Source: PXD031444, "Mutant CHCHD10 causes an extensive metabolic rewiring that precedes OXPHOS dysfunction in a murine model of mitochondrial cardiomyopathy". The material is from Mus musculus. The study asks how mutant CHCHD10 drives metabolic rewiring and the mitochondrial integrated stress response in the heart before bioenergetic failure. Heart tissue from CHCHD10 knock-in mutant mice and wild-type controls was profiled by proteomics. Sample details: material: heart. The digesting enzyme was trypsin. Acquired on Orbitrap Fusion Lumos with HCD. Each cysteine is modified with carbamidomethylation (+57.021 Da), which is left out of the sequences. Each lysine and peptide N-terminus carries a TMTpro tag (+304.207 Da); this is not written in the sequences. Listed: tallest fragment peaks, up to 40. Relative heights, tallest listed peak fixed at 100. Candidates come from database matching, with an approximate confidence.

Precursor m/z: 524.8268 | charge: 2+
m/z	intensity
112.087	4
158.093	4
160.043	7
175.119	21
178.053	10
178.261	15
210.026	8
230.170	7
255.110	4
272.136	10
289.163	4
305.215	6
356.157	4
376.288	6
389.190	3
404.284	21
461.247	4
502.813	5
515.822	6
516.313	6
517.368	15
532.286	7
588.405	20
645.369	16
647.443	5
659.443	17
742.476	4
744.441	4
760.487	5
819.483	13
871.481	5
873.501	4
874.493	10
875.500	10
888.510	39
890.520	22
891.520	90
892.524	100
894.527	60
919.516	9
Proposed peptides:
* VIAATNR [98%]
PTMs: only the fixed ones; Monoisotopic mass: 1047.6361 Da; Precursor error: +2.8 ppm; Matched intensity: 29%
Peak labels: 175.12 (y1), 289.16 (y2), 461.25 (y4), 532.29 (y5), 645.37 (y6), 404.28 (b1), 517.37 (b2), 588.41 (b3), 659.44 (b4), 760.49 (b5), 158.09 (y1-NH3), 272.14 (y2-NH3), 742.48 (b5-H2O), 376.29 (a1), 515.82 (prec-H2O++), 516.31 (prec-NH3++), 112.09 (Imm-R-NH3), 305.22 (tag ion)